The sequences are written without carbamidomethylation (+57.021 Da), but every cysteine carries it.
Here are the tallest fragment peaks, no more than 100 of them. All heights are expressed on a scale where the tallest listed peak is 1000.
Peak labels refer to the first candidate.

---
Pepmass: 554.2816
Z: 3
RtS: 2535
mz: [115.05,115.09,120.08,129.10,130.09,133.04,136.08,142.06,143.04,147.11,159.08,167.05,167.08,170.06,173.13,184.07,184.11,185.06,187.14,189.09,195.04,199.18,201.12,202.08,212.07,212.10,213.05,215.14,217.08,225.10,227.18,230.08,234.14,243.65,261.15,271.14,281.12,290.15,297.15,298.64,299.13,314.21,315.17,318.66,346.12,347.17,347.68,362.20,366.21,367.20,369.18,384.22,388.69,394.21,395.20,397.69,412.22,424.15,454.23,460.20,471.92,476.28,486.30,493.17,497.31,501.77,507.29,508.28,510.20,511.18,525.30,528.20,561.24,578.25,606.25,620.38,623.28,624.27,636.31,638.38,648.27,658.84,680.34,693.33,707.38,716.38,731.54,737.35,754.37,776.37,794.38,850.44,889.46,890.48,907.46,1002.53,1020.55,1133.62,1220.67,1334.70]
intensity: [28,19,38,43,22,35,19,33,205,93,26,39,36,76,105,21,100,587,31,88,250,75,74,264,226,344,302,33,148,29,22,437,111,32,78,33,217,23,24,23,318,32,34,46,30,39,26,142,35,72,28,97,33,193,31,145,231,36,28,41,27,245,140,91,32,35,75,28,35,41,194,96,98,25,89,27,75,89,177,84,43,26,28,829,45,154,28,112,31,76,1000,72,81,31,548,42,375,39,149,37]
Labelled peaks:
147.11	y1
234.14	y2
476.28	y3
636.31	y4
318.66	y4²⁺
693.33	y5
347.17	y5²⁺
794.38	y6
397.69	y6²⁺
907.46	y7
454.23	y7²⁺
1020.55	y8
1220.67	y10
1334.70	y11
716.38	y12²⁺
230.08	b2
528.20	b5
754.37	b7
129.10	y1-H2O
130.09	y1-NH3
776.37	y6-H2O
388.69	y6-H2O²⁺
1002.53	y8-H2O
501.77	y8-H2O²⁺
707.38	y12-H2O²⁺
212.07	b2-H2O
213.05	b2-NH3
424.15	b4-NH3
510.20	b5-H2O
511.18	b5-NH3
623.28	b6-H2O
624.27	b6-NH3
202.08	a2
299.13	a3
159.08	internal-TG
173.13	internal-SI-CO
184.11	internal-NP-CO
187.14	internal-LT-CO
199.18	internal-IL-CO
201.12	internal-SI
212.10	internal-NP
215.14	internal-LT
227.18	internal-IL
297.15	internal-NSI-H2O
314.21	internal-SIL
315.17	internal-NSI
412.22	internal-PNSI
460.20	internal-GCK[GG]
525.30	internal-PNSIL
638.38	internal-PNSILL
133.04	immonium C(cam)
Likeliest peptide: DNPNSILLTGCK[GG]SK
Probability: 99%
Modified residues: a diglycine remnant of ubiquitin on K12 | Formula: C68H117N21O25S | Theoretical neutral mass: 1659.8250 Da | Precursor mass error: -1.2 ppm | Matched intensity: 67% | Cleavages seen: 12 of 13 | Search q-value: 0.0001 | Neutral mass: 1659.823 Da

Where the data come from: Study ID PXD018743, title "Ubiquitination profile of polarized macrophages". Sample organism: Mus musculus. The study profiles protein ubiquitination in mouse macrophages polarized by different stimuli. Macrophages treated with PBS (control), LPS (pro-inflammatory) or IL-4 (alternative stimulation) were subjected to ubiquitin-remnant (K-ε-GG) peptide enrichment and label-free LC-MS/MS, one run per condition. Experimental condition: material: macrophages; treatment: lipopolysaccharide; extract: K-ε-GG ubiquitin remnant peptide enrichment. Protein digestion was performed with trypsin. MS instrument: Q Exactive | fragmentation: HCD.